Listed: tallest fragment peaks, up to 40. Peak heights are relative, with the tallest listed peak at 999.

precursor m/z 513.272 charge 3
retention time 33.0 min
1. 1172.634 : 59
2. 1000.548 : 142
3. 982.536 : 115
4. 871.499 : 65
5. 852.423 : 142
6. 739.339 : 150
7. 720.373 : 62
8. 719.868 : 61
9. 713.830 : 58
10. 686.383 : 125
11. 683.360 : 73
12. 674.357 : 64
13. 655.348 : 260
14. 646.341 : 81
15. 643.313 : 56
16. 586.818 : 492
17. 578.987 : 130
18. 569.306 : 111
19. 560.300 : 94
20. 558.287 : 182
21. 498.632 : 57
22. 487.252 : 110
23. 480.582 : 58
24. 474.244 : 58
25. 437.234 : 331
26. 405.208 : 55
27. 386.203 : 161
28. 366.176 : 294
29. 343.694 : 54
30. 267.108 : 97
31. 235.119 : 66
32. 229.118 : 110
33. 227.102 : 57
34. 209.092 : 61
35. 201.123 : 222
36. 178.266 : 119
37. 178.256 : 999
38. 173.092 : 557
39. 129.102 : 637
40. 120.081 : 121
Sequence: VEHPEFLKAGKEPG, 99%
Modifications: none
Formula: C70H108N18O21
Bond coverage: 8 of 13
Order taken from the database: P4-F6, G10-E12, P13-G14
Labelled peaks:
1. 1172.634 : 59 y11
2. 1000.548 : 142 none
3. 982.536 : 115 none
4. 871.499 : 65 none
5. 852.423 : 142 b7
6. 739.339 : 150 b6
7. 720.373 : 62 y13++ isotope
8. 719.868 : 61 y13++
9. 713.830 : 58 none
10. 686.383 : 125 y7
11. 683.360 : 73 b12++
12. 674.357 : 64 b12-H2O++
13. 655.348 : 260 y12++
14. 646.341 : 81 y12-H2O++
15. 643.313 : 56 none
16. 586.818 : 492 y11++
17. 578.987 : 130 none
18. 569.306 : 111 none
19. 560.300 : 94 none
20. 558.287 : 182 y6
21. 498.632 : 57 none
22. 487.252 : 110 y5
23. 480.582 : 58 none
24. 474.244 : 58 none
25. 437.234 : 331 y12+++
26. 405.208 : 55 none
27. 386.203 : 161 int(AGKE)
28. 366.176 : 294 b3
29. 343.694 : 54 y7++
30. 267.108 : 97 int(EH)
31. 235.119 : 66 int(HP)
32. 229.118 : 110 b2
33. 227.102 : 57 int(PE)
34. 209.092 : 61 int(PE-H2O)
35. 201.123 : 222 a2
36. 178.266 : 119 none
37. 178.256 : 999 none
38. 173.092 : 557 y2
39. 129.102 : 637 none
40. 120.081 : 121 imm. F

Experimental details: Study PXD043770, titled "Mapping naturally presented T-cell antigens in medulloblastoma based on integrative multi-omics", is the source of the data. Sampled organism(s): Homo sapiens. Experimental condition: material: brain tumor tissue; clinical group: medulloblastoma; extract: HLA class II immunoprecipitation (Tü39 and L243). Digestion: none; peptides measured without protease treatment. Spectra were recorded on Orbitrap Fusion Lumos using HCD fragmentation.